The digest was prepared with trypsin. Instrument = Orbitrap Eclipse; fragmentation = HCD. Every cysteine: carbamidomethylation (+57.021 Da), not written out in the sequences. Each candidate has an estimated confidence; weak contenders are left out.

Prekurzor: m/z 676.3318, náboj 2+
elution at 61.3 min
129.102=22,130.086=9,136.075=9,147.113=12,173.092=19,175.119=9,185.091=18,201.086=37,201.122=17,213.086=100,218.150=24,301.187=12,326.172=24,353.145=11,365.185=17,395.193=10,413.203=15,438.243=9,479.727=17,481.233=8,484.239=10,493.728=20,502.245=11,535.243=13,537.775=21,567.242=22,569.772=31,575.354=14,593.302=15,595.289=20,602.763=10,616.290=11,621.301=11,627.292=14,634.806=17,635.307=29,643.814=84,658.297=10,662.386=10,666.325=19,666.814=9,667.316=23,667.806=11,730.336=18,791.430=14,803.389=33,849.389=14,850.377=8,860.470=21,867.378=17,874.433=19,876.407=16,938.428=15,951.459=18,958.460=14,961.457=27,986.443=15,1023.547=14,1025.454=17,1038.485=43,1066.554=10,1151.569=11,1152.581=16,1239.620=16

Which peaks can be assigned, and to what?
y1-H2O = 129.102, y1-NH3 = 130.086, y1 = 147.113, a2 = 173.092, b2 = 201.086, y2-NH3 = 201.122, y2 = 218.150, y5 = 575.354, y6 = 662.386, y7 = 791.430, y8 = 951.459, y9 = 1038.485, y10 = 1151.569

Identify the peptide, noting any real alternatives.
AEISCESPFLAK
Match confidence: 0.99
Not ruled out: none

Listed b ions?
b2.

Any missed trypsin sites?
No site was missed.

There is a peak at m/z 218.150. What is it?
The ion y2 gives the peak at m/z 218.150; it corresponds to the last 2 residues (AK), charge 1+.